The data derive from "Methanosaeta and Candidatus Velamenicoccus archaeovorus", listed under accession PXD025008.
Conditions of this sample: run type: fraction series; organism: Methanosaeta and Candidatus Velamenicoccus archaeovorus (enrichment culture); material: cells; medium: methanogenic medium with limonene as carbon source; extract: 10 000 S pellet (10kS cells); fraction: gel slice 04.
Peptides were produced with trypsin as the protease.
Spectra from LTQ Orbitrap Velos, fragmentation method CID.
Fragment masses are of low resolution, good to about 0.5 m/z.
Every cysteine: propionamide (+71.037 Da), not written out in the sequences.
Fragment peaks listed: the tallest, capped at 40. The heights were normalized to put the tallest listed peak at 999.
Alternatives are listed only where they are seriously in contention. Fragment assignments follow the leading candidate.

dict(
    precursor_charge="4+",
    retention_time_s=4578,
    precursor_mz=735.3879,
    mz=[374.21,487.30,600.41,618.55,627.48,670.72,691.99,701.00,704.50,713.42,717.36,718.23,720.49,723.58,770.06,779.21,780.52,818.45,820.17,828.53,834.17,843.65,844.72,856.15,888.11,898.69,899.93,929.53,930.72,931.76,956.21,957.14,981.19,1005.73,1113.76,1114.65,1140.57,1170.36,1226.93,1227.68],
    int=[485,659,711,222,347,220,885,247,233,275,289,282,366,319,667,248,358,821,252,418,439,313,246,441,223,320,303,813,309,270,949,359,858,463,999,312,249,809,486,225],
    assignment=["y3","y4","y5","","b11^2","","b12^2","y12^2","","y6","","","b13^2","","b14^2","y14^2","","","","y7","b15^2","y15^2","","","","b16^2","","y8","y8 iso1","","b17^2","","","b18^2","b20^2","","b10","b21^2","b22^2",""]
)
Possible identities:
* IENVLHEFSAIEGVQEDVTDIILNIK (prob. 99%)
PTMs: none | Chemical formula: C131H212N32O44 | Monoisotopic mass: 2937.5335 Da | Precursor error: -3.7 ppm | Matched intensity: 65% | Precursor neutral mass: 2937.522 Da | Order not shown by the fragments: I1-A10, N24-K26